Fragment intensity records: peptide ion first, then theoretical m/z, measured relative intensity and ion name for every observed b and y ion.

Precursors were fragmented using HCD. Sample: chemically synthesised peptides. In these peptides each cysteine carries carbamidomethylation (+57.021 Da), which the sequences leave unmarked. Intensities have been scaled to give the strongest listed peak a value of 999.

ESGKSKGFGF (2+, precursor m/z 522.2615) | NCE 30
```
166.086 [500] y_1
217.082 [140] b_2
223.108 [769] y_2
370.176 [70] y_3
385.713 [100] y_7²⁺
402.198 [210] b_4
411.211 [30] b_8²⁺
414.224 [519] y_8²⁺
427.198 [80] y_4
439.722 [380] b_9²⁺
457.740 [999] y_9²⁺
489.230 [40] b_5
555.293 [130] y_5
617.325 [50] b_6
642.325 [759] y_6
674.347 [60] b_7
770.420 [100] y_7
821.415 [110] b_8
827.441 [470] y_8
878.437 [110] b_9
914.473 [110] y_9
```

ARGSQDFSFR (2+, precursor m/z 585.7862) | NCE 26
```
175.119 [170] y_1
228.146 [70] b_2
322.187 [20] y_2
409.219 [20] y_3
500.258 [20] b_5
550.268 [20] y_9²⁺
556.288 [999] y_4
615.284 [969] b_6
671.315 [30] y_5
762.353 [40] b_7
799.373 [20] y_6
849.385 [80] b_8
943.427 [280] y_8
996.453 [140] b_9
```

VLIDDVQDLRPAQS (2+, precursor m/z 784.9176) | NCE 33
```
213.160 [999] b_2
234.108 [100] y_2
305.146 [20] y_3
326.244 [60] b_3
402.198 [270] y_4
441.271 [50] b_4
556.298 [100] b_5
558.299 [270] y_5
655.366 [20] b_6
671.383 [579] y_6
786.410 [260] y_7
898.452 [30] b_8
914.469 [400] y_8
1013.537 [200] y_9
1128.564 [200] y_10
1167.637 [120] b_10
1243.591 [460] y_11
1356.675 [260] y_12
1469.759 [20] y_13
```

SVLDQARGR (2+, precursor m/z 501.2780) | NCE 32
```
175.119 [80] y_1
187.108 [300] b_2
232.140 [70] y_2
294.172 [999] y_5²⁺
300.192 [30] b_3
351.686 [70] y_6²⁺
388.242 [20] y_3
408.228 [170] y_7²⁺
415.219 [30] b_4
457.762 [50] y_8²⁺
459.279 [40] y_4
543.277 [10] b_5
587.337 [50] y_5
702.364 [90] y_6
770.416 [40] b_7
815.448 [70] y_7
827.437 [30] b_8
```

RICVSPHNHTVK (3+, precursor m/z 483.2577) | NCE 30
```
147.113 [999] y_1
215.615 [118] b_3²⁺
246.181 [235] y_2
265.149 [29] b_4²⁺
270.192 [44] b_2
308.665 [382] b_5²⁺
347.229 [132] y_3
368.198 [88] y_6²⁺
416.725 [529] y_7²⁺
425.721 [588] b_7²⁺
430.223 [353] b_3
460.241 [44] y_8²⁺
482.743 [426] b_8²⁺
484.288 [147] y_4
529.292 [514] b_4
551.272 [646] b_9²⁺
598.331 [632] y_5
601.796 [691] b_10²⁺
616.324 [808] b_5
651.330 [455] b_11²⁺
735.390 [279] y_6
832.442 [367] y_7
850.435 [191] b_7
919.474 [44] y_8
964.478 [235] b_8
```

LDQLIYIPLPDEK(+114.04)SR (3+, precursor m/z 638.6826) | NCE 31
```
175.119 [20] y_1
229.118 [70] b_2
262.151 [10] y_2
357.177 [250] b_3
423.209 [609] y_6²⁺
470.261 [160] b_4
479.751 [30] y_7²⁺
504.289 [30] y_3
528.278 [280] y_8²⁺
583.345 [90] b_5
584.820 [80] y_9²⁺
633.331 [190] y_4
746.408 [230] b_6
748.358 [100] y_5
843.465 [30] y_13²⁺
845.411 [999] y_6
859.492 [120] b_7
956.545 [20] b_8
958.495 [60] y_7
1055.548 [549] y_8
1168.632 [20] y_9
1331.695 [20] y_10
```

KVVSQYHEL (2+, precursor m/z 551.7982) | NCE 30
```
132.102 [170] y_1
228.171 [191] b_2
261.145 [85] y_2
327.239 [149] b_3
398.203 [298] y_3
421.730 [298] b_7²⁺
486.251 [702] b_8²⁺
561.267 [149] y_4
705.393 [170] b_6
776.357 [510] y_6
842.452 [213] b_7
875.426 [999] y_7
974.494 [361] y_8
```

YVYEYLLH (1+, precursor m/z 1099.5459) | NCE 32
```
156.077 [999] y_1
263.139 [500] b_2
269.161 [739] y_2
382.245 [350] y_3
426.202 [420] b_3
545.308 [260] y_4
555.245 [909] b_4
674.351 [110] y_5
718.308 [460] b_5
831.392 [260] b_6
837.414 [110] y_6
944.476 [60] b_7
```

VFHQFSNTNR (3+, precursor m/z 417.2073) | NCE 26
```
175.119 [190] y_1
195.608 [40] y_3²⁺
247.144 [40] b_2
256.634 [40] b_4²⁺
289.162 [340] y_2
330.169 [40] b_5²⁺
373.685 [50] b_6²⁺
384.203 [260] b_3
390.210 [779] y_3
430.706 [10] b_7²⁺
502.239 [370] y_8²⁺
504.252 [999] y_4
512.262 [240] b_4
575.773 [440] y_9²⁺
591.284 [529] y_5
659.330 [160] b_5
738.353 [270] y_6
746.362 [60] b_6
860.405 [30] b_7
866.411 [420] y_7
```

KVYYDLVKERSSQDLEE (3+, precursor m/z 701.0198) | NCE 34
```
148.060 [999] y_1
228.171 [183] b_2
277.103 [133] y_2
390.187 [33] y_3
391.234 [117] b_3
554.297 [83] b_4
610.791 [33] y_10²⁺
647.861 [33] b_10²⁺
669.324 [233] b_5
716.868 [17] y_12²⁺
782.408 [183] b_6
798.923 [67] b_13²⁺
855.913 [33] y_14²⁺
856.436 [882] b_14²⁺
881.477 [117] b_7
912.978 [183] b_15²⁺
937.444 [67] y_15²⁺
977.499 [100] b_16²⁺
986.979 [33] y_16²⁺
1092.480 [50] y_9
1220.575 [83] y_10
1319.644 [17] y_11
```

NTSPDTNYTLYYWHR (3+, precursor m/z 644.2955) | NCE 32
```
156.593 [20] y_2²⁺
175.119 [330] y_1
216.098 [999] b_2
303.130 [70] b_3
312.178 [280] y_2
331.164 [60] y_4²⁺
412.696 [100] y_5²⁺
469.238 [30] y_6²⁺
498.257 [509] y_3
515.210 [40] b_5
519.761 [30] y_7²⁺
601.293 [60] y_8²⁺
658.315 [60] y_9²⁺
661.320 [699] y_4
708.838 [120] y_10²⁺
766.352 [150] y_11²⁺
814.878 [470] y_12²⁺
824.384 [959] y_5
858.394 [190] y_13²⁺
937.468 [589] y_6
1038.516 [639] y_7
1201.579 [280] y_8
1315.622 [170] y_9
1416.670 [110] y_10
1531.696 [70] y_11
```

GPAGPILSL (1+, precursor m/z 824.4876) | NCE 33
```
132.102 [10] y_1
155.081 [330] b_2
219.134 [100] y_2
226.119 [300] b_3
283.140 [350] b_4
332.218 [140] y_3
380.193 [210] b_5
445.302 [10] y_4
493.277 [999] b_6
542.355 [310] y_5
599.376 [100] y_6
606.361 [460] b_7
670.413 [10] y_7
693.393 [120] b_8
767.466 [50] y_8
```

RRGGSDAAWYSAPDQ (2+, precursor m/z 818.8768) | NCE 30
```
147.076 [120] y_1
262.103 [50] y_2
313.210 [10] b_2
359.156 [390] y_3
386.196 [10] b_8²⁺
430.193 [60] y_4
479.236 [30] b_9²⁺
517.225 [20] y_5
560.768 [70] b_10²⁺
604.284 [110] b_11²⁺
629.311 [230] b_6
639.802 [160] b_12²⁺
680.289 [10] y_6
688.329 [20] b_13²⁺
745.842 [999] b_14²⁺
771.386 [10] b_8
957.465 [20] b_9
1008.442 [20] y_9
1278.597 [40] b_12
```

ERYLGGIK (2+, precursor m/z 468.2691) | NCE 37
```
147.113 [460] y_1
260.197 [50] y_2
286.151 [80] b_2
317.218 [20] y_3
374.240 [80] y_4
403.748 [40] y_7²⁺
449.214 [50] b_3
487.324 [30] y_5
562.298 [40] b_4
619.320 [70] b_5
650.387 [50] y_6
676.341 [999] b_6
789.425 [140] b_7
```